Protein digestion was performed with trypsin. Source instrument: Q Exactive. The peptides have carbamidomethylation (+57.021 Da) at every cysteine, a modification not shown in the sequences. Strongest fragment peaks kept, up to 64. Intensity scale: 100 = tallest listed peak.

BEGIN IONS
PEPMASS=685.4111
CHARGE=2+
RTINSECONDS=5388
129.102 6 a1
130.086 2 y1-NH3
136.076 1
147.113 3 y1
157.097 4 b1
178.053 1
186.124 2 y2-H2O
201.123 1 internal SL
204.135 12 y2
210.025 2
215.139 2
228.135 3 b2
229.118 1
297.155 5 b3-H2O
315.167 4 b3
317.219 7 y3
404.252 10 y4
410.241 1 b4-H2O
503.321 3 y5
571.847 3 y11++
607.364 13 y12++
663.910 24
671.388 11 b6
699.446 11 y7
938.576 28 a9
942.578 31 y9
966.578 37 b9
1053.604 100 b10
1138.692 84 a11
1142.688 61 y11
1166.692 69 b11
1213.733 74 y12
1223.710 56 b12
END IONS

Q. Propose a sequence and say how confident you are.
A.
1) [+43.0058]-IASLSRPVVSLGK	high, 85%

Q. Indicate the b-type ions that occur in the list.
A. b1, b2, b3, b6, b9, b10, b11 and b12.